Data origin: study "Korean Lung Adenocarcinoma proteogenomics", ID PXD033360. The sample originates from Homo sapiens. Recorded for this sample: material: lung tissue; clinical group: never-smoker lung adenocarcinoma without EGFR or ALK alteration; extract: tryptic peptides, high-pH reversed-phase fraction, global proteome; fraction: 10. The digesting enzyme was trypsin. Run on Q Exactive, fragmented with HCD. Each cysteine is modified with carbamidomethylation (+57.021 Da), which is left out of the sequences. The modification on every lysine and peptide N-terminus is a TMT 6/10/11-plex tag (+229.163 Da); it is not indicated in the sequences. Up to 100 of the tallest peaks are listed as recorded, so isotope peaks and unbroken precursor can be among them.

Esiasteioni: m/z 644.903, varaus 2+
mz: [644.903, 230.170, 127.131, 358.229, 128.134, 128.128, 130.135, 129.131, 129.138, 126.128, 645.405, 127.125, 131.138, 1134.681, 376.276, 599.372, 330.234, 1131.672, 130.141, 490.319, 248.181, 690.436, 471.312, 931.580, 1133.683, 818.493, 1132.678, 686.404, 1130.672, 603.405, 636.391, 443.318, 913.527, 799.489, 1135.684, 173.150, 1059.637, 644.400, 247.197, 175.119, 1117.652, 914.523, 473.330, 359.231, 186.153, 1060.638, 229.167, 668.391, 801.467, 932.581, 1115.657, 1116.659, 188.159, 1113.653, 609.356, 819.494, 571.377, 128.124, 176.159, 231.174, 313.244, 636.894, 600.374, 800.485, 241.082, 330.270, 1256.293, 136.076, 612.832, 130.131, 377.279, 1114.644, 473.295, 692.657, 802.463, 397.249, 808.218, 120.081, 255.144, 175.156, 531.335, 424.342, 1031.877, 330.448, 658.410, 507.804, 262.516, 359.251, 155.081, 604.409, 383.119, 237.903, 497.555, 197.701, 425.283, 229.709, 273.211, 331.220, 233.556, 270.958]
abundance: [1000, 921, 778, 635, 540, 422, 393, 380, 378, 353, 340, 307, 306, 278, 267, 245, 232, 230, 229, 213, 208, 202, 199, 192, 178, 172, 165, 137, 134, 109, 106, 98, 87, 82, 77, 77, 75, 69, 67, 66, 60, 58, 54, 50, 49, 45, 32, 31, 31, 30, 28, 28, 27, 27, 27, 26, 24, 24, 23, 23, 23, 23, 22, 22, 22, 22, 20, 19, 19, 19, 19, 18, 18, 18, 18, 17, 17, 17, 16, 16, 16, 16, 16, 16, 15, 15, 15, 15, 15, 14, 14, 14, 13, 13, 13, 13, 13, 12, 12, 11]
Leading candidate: QIQSLNK
ID confidence: firm
Close rivals: none found
Bond coverage: 6 of 6; Observed mass: 1287.791 Da; Stretches of unproven order: none
Fragment ions: reporter (126.128), reporter (127.125), reporter (127.131), reporter (128.124), reporter (128.128), reporter (128.134), reporter (129.131), reporter (129.138), reporter (130.131), reporter (130.135), reporter (130.141), reporter (131.138), tag ion (230.170), tag ion 13C (231.174), a1 (330.234), b1 (358.229), b1 13C (359.231), y1-NH3 (359.251), y1 (376.276), y1 13C (377.279), a2 (443.318), b2 (471.312), y2-NH3 (473.295), y2 (490.319), a3 (571.377), b3 (599.372), b3 13C (600.374), y3 (603.405), y3 13C (604.409), prec-NH3²⁺ (636.391), prec-NH3²⁺ 13C (636.894), prec²⁺ (644.903), prec²⁺ 13C (645.405), a4 (658.410), b4-H2O (668.391), b4 (686.404), y4 (690.436), b5 (799.489), b5 13C (800.485), y5-NH3 (801.467), y5 (818.493), y5 13C (819.494), b6 (913.527), b6 13C (914.523), y6 (931.580), y6 13C (932.581)